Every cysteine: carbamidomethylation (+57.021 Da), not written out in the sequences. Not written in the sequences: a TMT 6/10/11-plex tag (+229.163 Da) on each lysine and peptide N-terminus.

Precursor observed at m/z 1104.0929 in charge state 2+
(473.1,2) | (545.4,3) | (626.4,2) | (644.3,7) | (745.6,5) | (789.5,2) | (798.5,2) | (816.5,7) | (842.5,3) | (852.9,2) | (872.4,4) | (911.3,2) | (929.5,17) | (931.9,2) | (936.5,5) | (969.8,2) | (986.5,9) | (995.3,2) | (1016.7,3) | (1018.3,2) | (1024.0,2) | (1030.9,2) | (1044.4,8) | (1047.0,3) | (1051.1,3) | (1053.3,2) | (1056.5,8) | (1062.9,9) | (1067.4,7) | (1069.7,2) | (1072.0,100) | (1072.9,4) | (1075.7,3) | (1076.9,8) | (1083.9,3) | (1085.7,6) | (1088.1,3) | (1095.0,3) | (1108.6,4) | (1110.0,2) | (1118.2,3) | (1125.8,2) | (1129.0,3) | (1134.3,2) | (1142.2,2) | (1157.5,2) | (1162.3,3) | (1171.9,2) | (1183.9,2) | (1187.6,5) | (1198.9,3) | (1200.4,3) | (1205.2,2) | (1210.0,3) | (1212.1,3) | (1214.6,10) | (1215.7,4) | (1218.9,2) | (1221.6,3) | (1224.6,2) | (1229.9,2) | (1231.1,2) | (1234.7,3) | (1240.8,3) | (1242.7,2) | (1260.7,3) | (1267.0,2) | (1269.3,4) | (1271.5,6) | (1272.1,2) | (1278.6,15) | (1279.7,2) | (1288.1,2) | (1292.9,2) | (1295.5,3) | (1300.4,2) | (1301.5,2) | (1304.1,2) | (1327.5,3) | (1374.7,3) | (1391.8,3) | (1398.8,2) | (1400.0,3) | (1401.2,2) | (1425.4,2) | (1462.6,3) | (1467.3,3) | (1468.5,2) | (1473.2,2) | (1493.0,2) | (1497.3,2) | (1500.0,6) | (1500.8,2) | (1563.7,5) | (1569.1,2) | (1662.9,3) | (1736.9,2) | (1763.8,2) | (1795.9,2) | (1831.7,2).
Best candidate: DVTVTAIGIGDM[Oxidation]FHEK
Certainty: 0.99
Modifications: oxidation on M12 | Matched intensity: 21% | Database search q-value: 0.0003 | Organism: Homo sapiens | Measured neutral mass: 2206.171 Da | Residues whose order the peaks leave open: D1-V2, T5-A6, G10-D11, F13-K16
Fragment matches:
545.4 b3
644.3 b4
789.5 y4
798.5 b6-H2O
816.5 b6
929.5 b7
936.5 y5
986.5 b8
1108.6 y7
1221.6 y8
1278.6 y9
1279.7 y9 13C
1374.7 y10-NH3
1391.8 y10
1563.7 y12
1662.9 y13
1763.8 y14

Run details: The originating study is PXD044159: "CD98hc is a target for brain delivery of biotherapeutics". The sample derives from Homo sapiens. Peptides were generated by digestion with trypsin. Instrument: Orbitrap Fusion; fragmentation: CID. Fragment tolerance: 0.5 m/z.